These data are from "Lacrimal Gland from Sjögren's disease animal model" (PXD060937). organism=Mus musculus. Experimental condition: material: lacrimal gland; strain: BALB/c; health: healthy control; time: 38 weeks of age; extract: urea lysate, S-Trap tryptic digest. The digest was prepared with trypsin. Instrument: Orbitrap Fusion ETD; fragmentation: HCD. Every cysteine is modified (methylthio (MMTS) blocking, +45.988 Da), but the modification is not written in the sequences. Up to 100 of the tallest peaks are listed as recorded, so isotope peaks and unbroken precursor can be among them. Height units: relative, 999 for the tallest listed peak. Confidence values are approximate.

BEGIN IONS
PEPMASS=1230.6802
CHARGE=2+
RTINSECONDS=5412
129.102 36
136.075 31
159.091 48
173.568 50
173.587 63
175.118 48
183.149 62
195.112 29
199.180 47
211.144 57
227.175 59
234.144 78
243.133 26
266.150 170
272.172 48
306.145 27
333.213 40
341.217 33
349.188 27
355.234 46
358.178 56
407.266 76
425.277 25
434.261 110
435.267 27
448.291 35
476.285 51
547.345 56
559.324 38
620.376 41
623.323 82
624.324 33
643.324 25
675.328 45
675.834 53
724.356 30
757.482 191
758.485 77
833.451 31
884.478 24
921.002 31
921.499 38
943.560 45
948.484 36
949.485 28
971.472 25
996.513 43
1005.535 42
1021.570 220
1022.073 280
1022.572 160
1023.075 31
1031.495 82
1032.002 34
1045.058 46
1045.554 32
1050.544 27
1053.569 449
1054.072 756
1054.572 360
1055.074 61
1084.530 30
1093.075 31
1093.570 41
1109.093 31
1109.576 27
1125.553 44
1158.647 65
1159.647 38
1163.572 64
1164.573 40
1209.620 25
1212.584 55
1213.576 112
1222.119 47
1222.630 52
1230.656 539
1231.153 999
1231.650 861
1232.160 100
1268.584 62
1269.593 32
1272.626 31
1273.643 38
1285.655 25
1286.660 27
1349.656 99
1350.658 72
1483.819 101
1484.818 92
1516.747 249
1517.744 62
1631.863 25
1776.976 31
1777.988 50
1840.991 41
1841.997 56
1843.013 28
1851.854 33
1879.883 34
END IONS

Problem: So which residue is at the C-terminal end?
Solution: Lysine [K].

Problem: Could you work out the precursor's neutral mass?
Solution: A neutral mass of 2459.346 Da follows from (m/z − 1.00728) × 2.

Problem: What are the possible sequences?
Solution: LLQPPAPIM(+15.99)PLDTNWPLLTVSK, secure

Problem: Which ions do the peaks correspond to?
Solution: y1-H2O = 129.102, imm W = 159.091, a2 = 199.180, b2 = 227.175, y2 = 234.144, PPA internal = 266.150, y3 = 333.213, b3 = 355.234, PIM(+15.99) internal = 358.178, PLLT internal = 425.277, y4 = 434.261, y4 13C = 435.267, PPAPI internal = 476.285, y5 = 547.345, b6 = 620.376, PPAPIM(+15.99) internal = 623.323, PPAPIM(+15.99) internal 13C = 624.324, y7 = 757.482, y7 13C = 758.485, y16++ = 921.002, y16++ 13C = 921.499, y8 = 943.560, y19-CH4SO++ = 1021.570, y19-CH4SO++ 13C = 1022.073, y19-CH4SO++ 13C2 = 1022.572, y19-CH4SO++ 13C3 = 1023.075, y19-NH3++ = 1045.058, y19-NH3++ 13C = 1045.554, y19++ = 1053.569, y19++ 13C = 1054.072, y19++ 13C2 = 1054.572, y19++ 13C3 = 1055.074, y20-NH3++ = 1109.093, y10 = 1158.647, y10 13C = 1159.647, y13 = 1483.819, y13 13C = 1484.818, y16 = 1840.991, y16 13C = 1841.997, y16 13C2 = 1843.013

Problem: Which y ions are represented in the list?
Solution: y2, y3, y4, y5, y7, y8, y10, y13, y16 and y19.